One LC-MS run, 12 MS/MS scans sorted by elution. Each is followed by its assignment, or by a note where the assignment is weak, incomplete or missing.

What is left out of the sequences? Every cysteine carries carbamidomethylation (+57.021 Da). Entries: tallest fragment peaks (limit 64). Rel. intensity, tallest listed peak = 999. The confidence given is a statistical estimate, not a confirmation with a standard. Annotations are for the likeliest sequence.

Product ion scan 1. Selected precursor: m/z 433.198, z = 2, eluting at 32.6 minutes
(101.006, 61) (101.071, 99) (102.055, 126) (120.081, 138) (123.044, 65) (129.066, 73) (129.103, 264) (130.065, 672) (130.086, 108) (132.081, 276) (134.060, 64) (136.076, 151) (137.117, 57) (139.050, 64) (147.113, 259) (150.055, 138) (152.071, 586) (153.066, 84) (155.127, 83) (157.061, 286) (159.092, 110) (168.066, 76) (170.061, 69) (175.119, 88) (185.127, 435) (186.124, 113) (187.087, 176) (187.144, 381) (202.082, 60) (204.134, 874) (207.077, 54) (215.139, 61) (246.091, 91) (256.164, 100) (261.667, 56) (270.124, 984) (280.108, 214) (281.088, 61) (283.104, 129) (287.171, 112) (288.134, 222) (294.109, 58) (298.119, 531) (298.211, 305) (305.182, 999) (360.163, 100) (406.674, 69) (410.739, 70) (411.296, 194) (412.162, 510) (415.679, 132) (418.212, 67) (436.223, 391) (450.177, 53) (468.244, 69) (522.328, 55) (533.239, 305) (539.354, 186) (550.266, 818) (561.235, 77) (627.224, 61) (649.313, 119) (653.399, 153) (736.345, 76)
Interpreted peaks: y1 147.113, y2 204.134, y3 305.182, y4 436.223, y5 550.266, y6 736.345, y1-H2O 129.103, y1-NH3 130.086, y2-H2O 186.124, y3-H2O 287.171, y4-H2O 418.212, y5-NH3 533.239, y6-NH3^2+ 360.163, b2-H2O 298.119, b3-H2O 412.162, a1 102.055, a2 288.134, int. NM 246.091, Imm-W 159.092
Sequences that fit: {"EWNMTGK": "firm"}
Organism: Homo sapiens
Residues the ladder does not order: none

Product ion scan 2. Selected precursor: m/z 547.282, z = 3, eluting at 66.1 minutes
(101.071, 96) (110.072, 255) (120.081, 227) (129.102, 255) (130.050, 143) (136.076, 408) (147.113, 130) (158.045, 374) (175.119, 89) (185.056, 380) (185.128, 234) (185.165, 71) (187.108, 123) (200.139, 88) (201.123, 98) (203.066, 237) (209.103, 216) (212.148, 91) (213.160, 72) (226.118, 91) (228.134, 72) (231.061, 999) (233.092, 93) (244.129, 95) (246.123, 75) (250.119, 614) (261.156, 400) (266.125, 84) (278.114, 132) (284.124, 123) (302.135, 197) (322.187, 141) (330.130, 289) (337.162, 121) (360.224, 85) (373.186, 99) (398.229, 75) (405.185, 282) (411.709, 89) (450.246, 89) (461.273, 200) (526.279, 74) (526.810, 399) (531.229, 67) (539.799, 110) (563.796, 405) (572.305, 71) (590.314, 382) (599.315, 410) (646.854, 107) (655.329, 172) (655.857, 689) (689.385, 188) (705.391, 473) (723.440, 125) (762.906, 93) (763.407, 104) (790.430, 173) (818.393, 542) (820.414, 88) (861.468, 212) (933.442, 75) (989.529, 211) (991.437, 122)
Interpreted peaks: y1 147.113, y2 261.156, y3 360.224, y4 461.273, y5 590.314, y6 689.385, y7 790.430, y8 861.468, y9 989.529, y10^2+ 563.796, y11^2+ 599.315, y12^2+ 655.857, y13^2+ 705.391, y14^2+ 762.906, b2 231.061, b3 330.130, y1-H2O 129.102, y2-NH3 244.129, y5-H2O 572.305, y12-H2O^2+ 646.854, b9-H2O 933.442, a2 203.066, a3 302.135, precursor^2+ 820.414, int. LA 185.128, int. VL-CO 185.165, int. TV 201.123, int. AH 209.103, int. VL 213.160, int. HQ 266.125, int. LAH 322.187, int. AHQ 337.162, int. LAHQ 450.246, Imm-Q 101.071, Imm-H 110.072, y14^2+ isotope 763.407
Sequences that fit: {"N[+0.9840]DVLAHQATVETVNK": "firm"}
Organism: Homo sapiens
Residues the ladder does not order: none

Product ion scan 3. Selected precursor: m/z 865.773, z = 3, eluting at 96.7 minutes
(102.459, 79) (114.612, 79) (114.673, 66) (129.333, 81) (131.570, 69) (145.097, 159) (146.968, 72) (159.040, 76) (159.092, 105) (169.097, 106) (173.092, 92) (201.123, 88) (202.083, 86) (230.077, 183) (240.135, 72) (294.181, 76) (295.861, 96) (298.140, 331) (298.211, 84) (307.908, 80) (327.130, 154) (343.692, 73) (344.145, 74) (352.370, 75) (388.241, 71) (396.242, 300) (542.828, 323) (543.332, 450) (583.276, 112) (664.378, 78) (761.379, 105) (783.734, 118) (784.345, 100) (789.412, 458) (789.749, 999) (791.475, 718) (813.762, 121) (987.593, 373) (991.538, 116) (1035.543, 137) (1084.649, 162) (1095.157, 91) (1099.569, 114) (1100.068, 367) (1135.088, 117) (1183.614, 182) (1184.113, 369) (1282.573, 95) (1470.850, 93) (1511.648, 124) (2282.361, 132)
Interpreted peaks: y7 791.475, y7^2+ 396.242, y9 987.593, y10 1084.649, y10^2+ 542.828, y18^2+ 991.538, y20^2+ 1099.569, y21^2+ 1135.088, y22^2+ 1183.614, y22^3+ 789.412, b1 159.040, b2 230.077, b3 327.130, b8 784.345, b14 1511.648, a2 202.083, int. APA 240.135, int. PPV 294.181, int. PAE 298.140, y22^3+ isotope 789.749, y22^2+ isotope 1184.113
Sequences that fit: {"[+43.0058]-DAPAESVAYHAQNNPPVPPKPQPK": "good"}
Organism: Homo sapiens
Residues the ladder does not order: E5-S6, V7-A8, Y9-N14, P16-V17, P18-K24

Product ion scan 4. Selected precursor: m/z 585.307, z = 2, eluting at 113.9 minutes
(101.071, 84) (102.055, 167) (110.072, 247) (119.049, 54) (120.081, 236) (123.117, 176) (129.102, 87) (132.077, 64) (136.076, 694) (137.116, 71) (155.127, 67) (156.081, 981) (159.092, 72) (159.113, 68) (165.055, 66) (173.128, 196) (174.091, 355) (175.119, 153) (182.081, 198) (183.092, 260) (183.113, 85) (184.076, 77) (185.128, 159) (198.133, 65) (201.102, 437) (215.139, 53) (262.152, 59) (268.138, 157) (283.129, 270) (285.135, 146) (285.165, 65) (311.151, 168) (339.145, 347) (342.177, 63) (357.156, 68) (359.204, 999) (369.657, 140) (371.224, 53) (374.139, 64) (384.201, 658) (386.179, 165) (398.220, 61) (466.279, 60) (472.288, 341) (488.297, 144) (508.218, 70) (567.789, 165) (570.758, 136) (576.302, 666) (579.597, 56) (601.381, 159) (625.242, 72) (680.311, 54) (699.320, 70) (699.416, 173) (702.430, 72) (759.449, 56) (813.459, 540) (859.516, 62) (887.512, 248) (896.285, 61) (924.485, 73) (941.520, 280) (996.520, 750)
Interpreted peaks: y1 175.119, y2 262.152, y3 359.204, y4 472.288, y6 699.416, y7 813.459, y8 941.520, b2 357.156, y3-NH3 342.177, y8-NH3 924.485, b2-H2O 339.145, b5-H2O 680.311, a1 201.102, precursor-H2O^2+ 576.302, Imm-Q 101.071, Imm-W 159.092
Sequences that fit: {"[+42.0106]-WQNNLLPSR": "firm"}
Organism: Homo sapiens
Residues the ladder does not order: N4-L5

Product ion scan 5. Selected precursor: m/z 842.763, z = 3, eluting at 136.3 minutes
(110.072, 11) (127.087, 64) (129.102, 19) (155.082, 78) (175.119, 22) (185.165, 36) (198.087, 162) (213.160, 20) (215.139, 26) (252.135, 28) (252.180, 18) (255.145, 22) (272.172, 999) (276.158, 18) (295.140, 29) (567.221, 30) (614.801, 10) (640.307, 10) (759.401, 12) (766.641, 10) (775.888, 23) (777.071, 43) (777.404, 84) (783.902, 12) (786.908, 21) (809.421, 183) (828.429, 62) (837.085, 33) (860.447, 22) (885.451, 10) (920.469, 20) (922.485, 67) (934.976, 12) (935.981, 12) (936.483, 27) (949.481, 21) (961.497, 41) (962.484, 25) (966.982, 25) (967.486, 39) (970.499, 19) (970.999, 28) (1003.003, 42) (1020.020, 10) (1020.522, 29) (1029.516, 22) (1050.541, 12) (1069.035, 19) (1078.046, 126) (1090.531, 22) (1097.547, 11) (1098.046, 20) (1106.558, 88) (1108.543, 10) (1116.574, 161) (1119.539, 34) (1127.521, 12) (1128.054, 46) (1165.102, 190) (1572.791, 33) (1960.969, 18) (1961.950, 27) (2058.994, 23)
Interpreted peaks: y1 175.119, y2 272.172, y7 759.401, y8 860.447, y9 961.497, y10 1090.531, y17^2+ 922.485, y20^2+ 1116.574, y21^2+ 1165.102, y21^3+ 777.071, y22^3+ 809.421, b2 198.087, b3 295.140, b17^2+ 934.976, b19^2+ 1020.020, b21^2+ 1128.054, y2-NH3 255.145, b10-H2O 1097.547, b21-NH3^2+ 1119.539, precursor-NH3^3+ 837.085, int. VL-CO 185.165, int. VL 213.160, Imm-H 110.072, y21^3+ isotope 777.404
Sequences that fit: {"[+43.0058]-GPPPQYPHVVLAHETTTAVTDPR": "firm"}
Organism: Homo sapiens
Residues the ladder does not order: P4-Y6, P7-H13, A18-V19, T20-D21

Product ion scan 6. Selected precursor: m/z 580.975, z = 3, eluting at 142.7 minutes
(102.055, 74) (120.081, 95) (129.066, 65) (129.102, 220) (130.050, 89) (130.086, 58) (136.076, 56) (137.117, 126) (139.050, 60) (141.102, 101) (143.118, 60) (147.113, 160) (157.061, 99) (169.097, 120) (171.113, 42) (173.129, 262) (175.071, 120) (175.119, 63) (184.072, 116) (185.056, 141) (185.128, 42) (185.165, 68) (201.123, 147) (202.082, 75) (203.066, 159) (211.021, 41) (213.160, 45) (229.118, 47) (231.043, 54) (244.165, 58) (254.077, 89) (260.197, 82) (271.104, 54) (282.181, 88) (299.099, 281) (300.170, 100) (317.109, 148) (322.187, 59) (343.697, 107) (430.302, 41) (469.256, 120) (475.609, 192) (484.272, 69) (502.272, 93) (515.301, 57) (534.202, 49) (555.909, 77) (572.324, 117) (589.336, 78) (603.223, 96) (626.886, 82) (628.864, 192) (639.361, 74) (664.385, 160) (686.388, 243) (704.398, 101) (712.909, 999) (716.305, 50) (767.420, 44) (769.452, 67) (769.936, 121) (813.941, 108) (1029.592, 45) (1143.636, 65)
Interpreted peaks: y1 147.113, y2 260.197, y4 430.302, y9 1029.592, y9^2+ 515.301, y10 1143.636, y10^2+ 572.324, y11^2+ 628.864, y12^2+ 664.385, y13^2+ 712.909, y13^3+ 475.609, y14^2+ 769.936, b2 203.066, b3 317.109, y1-H2O 129.102, y1-NH3 130.086, y13-NH3^2+ 704.398, b2-H2O 185.056, b3-H2O 299.099, a2 175.071, int. PA-CO 141.102, int. GL-CO 143.118, int. PA 169.097, int. GL 171.113, int. SN-H2O 184.072, int. AL 185.128, int. SN 202.082, int. PAL 282.181, Imm-E 102.055
Sequences that fit: {"N[+0.9840]SNPALNDNLEKGLLK": "tentative", "NSN[+0.9840]PALNDNLEKGLLK": "tentative"}
Organism: Homo sapiens

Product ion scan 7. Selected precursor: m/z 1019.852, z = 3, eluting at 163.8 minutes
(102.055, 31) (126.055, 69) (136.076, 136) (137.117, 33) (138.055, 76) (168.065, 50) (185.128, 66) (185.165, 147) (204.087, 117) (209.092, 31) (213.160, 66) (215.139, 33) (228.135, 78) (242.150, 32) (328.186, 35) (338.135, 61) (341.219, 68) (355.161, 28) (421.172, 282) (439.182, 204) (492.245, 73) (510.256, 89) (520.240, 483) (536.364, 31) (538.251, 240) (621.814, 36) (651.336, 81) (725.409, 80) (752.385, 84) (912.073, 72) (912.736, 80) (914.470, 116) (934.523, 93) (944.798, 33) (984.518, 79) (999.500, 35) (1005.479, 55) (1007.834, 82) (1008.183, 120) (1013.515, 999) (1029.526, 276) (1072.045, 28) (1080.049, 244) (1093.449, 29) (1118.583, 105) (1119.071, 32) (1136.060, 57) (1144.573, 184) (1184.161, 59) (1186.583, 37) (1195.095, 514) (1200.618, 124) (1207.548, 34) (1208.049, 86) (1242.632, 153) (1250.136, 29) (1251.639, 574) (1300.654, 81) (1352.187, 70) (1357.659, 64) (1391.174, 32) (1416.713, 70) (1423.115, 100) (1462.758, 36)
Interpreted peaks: y13^2+ 752.385, y18^2+ 1029.526, y19^2+ 1080.049, y20^2+ 1144.573, y21^2+ 1195.095, y22^2+ 1251.639, b3 355.161, b9 999.500, y20-NH3^2+ 1136.060, y21-NH3^2+ 1186.583, y22-H2O^2+ 1242.632, b2-NH3 209.092, b3-NH3 338.135, b4-NH3 439.182, b5-NH3 538.251, b6-NH3 651.336, precursor-H2O^3+ 1013.515, int. VL-CO 185.165, int. VL 213.160, int. LT 215.139, int. LN 228.135, int. LNL 341.219, Imm-E 102.055
Sequences that fit: {"QPETVLTETPQDTIELNRLNLESSNSK at M+1": "good"}
Organism: Homo sapiens
Residues the ladder does not order: Q1-E3, T4-V5, P10-I14, E15-K27

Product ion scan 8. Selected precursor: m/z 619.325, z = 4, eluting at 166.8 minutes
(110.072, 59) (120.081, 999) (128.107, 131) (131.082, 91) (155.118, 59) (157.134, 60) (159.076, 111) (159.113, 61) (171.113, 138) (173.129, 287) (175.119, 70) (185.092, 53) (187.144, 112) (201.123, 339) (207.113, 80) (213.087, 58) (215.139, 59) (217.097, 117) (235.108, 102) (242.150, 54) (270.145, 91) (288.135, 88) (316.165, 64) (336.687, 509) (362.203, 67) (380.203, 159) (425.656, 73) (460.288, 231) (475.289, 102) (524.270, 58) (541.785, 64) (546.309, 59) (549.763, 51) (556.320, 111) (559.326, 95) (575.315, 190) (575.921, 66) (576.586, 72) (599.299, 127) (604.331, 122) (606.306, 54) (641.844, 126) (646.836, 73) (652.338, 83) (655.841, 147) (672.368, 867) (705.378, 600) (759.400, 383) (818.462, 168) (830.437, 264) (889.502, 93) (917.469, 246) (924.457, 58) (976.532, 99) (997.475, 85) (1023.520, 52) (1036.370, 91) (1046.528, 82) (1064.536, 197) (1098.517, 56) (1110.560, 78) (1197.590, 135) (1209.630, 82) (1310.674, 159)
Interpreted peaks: y1 175.119, y4 460.288, y5 575.315, y6 672.368, y6^2+ 336.687, y7 759.400, y7^2+ 380.203, y8 830.437, y9 917.469, y10 1064.536, b2 201.123, b10^2+ 541.785, b11 1197.590, b11^2+ 599.299, b12 1310.674, b12^2+ 655.841, b13^2+ 705.378, y10-H2O 1046.528, b3-H2O 270.145, b12-H2O^2+ 646.836, a2 173.129, int. SA-CO 131.082, int. SA 159.076, int. PS 185.092, int. TI-CO 187.144, int. FS-CO 207.113, int. PD 213.087, int. TI 215.139, int. FS-H2O 217.097, int. FS 235.108, Imm-H 110.072, Imm-F 120.081
Sequences that fit: {"VTSVVFHPSQDLVFSASPDATIR at M+1": "good"}
Organism: Homo sapiens
Residues the ladder does not order: V1-T2, S3-Q10, A20-I22

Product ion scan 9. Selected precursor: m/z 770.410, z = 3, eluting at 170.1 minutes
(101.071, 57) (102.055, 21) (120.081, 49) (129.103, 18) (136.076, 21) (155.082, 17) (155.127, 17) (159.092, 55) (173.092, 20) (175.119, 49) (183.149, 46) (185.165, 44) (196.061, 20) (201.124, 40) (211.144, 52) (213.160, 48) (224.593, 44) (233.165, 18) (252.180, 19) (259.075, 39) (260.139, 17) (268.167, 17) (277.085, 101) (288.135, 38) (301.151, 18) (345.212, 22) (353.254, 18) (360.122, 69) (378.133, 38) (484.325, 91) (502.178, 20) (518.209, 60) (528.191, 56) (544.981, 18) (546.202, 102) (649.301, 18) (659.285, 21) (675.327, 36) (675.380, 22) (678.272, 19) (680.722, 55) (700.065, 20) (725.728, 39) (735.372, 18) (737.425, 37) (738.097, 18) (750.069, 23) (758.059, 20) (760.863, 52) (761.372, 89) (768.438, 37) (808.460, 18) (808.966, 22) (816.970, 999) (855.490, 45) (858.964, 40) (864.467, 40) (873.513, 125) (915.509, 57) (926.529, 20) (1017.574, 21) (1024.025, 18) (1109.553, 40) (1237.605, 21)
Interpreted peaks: y3 345.212, y8 855.490, y9 926.529, y15^2+ 768.438, y16^2+ 816.970, y17^2+ 873.513, b2 277.085, b3 378.133, y1-H2O 129.103, y16-NH3^2+ 808.460, b2-H2O 259.075, b3-H2O 360.122, b4-H2O 546.202, b5-H2O 659.285, a1 102.055, int. PG 155.082, int. LP-CO 183.149, int. LS 201.124, int. LP 211.144, int. TW-CO 260.139, int. TW 288.135, Imm-Q 101.071, Imm-W 159.092, y16-NH3^2+ isotope 808.966
Sequences that fit: {"EM[+15.9949]TWLPPLSAIQAPGKVEPTK": "good"}
Organism: Homo sapiens
Residues the ladder does not order: E1-M2, P7-Q12, P14-E18, P19-K21

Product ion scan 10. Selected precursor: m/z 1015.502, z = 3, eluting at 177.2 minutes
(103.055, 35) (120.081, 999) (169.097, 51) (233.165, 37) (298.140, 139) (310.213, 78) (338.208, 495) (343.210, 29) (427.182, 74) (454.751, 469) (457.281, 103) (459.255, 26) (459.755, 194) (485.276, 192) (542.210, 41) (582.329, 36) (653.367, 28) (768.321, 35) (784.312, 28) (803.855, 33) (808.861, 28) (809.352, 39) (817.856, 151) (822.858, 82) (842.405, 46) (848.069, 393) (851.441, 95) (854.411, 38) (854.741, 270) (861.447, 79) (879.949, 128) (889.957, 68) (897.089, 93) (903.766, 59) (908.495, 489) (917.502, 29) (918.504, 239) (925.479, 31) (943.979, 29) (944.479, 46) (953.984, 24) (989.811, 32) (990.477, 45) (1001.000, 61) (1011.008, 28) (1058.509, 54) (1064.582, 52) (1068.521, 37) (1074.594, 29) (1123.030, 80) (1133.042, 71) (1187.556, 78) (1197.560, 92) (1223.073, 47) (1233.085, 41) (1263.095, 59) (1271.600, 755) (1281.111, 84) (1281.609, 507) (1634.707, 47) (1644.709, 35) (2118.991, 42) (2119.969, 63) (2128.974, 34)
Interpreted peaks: y3 343.210, y10 908.495, y10^2+ 454.751, y12 1064.582, y18^2+ 851.441, y19^2+ 879.949, y21^2+ 943.979, y22^2+ 1001.000, y23^2+ 1058.509, y24^2+ 1123.030, y25^2+ 1187.556, y26^2+ 1223.073, y27^2+ 1271.600, y28^3+ 897.089, y27-NH3^2+ 1263.095, b3-NH3 338.208, b4-NH3 485.276, b5-NH3 582.329, b6-NH3 653.367, b21-NH3 2118.991, int. PA 169.097, int. PAE 298.140, int. PAEE 427.182, int. PAEED 542.210, Imm-F 120.081, y21^2+ isotope 944.479
Sequences that fit: {"QLLFPAEEDNGAGPPRDGDGVPGGGPLSPAR at M+1": "good"}
Organism: Homo sapiens
Residues the ladder does not order: Q1-L3, G11-A12, P14-D19, G20-V21, P22-S28, P29-R31

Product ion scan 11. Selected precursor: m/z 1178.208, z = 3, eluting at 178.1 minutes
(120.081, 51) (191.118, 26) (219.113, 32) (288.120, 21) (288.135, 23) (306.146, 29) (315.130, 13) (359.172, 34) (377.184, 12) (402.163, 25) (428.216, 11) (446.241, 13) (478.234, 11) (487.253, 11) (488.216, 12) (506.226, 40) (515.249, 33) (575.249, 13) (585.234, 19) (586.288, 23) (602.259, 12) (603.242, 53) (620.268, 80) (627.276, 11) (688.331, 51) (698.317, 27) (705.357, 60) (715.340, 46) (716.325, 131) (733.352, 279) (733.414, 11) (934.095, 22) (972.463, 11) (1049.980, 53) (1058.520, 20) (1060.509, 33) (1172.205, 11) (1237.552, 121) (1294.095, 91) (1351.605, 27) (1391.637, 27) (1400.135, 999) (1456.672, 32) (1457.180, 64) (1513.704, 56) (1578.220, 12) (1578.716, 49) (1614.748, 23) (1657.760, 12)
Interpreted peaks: y9 1060.509, y19^2+ 1049.980, y22^2+ 1237.552, y23^2+ 1294.095, y24^2+ 1351.605, y25^2+ 1400.135, y26^2+ 1456.672, y27^2+ 1513.704, y28^2+ 1578.220, b2 219.113, b3 306.146, b4 377.184, b5 506.226, b6 620.268, b7 733.352, b10 1058.520, y15-NH3 1657.760, b3-H2O 288.135, b4-H2O 359.172, b5-H2O 488.216, b6-H2O 602.259, b6-NH3 603.242, b7-H2O 715.340, b7-NH3 716.325, b14-H2O 1578.716, a2 191.118, a5 478.234, a7 705.357, precursor-NH3^3+ 1172.205, int. SAE 288.120, int. AEN 315.130, int. SAEN 402.163, int. AENI 428.216, int. PDLPY 586.288, Imm-F 120.081, y26^2+ isotope 1457.180
Sequences that fit: {"FASAENIPDLPYDYSSSLESVADETSPEREGR at M+1": "good"}
Organism: Homo sapiens
Residues the ladder does not order: F1-A2, P11-D13, Y14-D23, E24-R32

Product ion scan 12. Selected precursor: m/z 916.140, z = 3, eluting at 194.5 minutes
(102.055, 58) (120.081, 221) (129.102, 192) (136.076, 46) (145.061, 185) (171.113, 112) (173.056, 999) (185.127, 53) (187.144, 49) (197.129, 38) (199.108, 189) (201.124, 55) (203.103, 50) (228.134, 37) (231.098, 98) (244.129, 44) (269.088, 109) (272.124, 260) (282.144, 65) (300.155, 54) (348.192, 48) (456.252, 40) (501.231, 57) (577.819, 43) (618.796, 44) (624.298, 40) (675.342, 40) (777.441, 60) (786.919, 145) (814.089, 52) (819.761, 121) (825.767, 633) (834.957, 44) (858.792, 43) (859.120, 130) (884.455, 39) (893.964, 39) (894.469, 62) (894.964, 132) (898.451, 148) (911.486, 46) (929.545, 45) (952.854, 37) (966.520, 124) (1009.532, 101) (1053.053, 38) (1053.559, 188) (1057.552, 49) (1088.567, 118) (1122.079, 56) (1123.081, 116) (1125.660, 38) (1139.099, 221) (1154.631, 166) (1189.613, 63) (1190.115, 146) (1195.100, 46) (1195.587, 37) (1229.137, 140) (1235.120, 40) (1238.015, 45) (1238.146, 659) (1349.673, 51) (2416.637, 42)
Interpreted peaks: y10 1154.631, y10^2+ 577.819, y14^2+ 777.441, y15^2+ 834.957, y18^2+ 1009.532, y19^2+ 1053.053, y20^2+ 1088.567, y21^2+ 1139.099, y22^2+ 1189.613, y23^2+ 1238.146, y23^3+ 825.767, y24^3+ 858.792, b1 173.056, b2 272.124, y1-H2O 129.102, y23-H2O^2+ 1229.137, b6-H2O 624.298, b22-NH3^2+ 1195.100, a1 145.061, a2 244.129, int. PT-CO 171.113, int. AL 185.127, int. VP 197.129, int. PT 199.108, int. TT 203.103, int. PTT-H2O 282.144, int. PTT 300.155, Imm-E 102.055, Imm-F 120.081, Imm-Y 136.076, y22^2+ isotope 1190.115
Sequences that fit: {"[+43.0058]-EVPTTASSYVDSALKPLFQLQSGHK": "good"}
Organism: Homo sapiens
Residues the ladder does not order: S8-V10, S12-K15, P16-K25

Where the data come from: Derived from Homo sapiens. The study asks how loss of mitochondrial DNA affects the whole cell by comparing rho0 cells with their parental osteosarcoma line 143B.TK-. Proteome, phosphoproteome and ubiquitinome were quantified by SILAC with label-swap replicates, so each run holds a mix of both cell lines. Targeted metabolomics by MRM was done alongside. Experimental condition: material: cells; strain: 143B.TK- and its rho0 derivative (mixed); method: SILAC labelling, Q Exactive; silac mix: rho0 cells versus parental 143B.TK- cells. Digestion protease: trypsin. For these spectra the fragmentation method was HCD.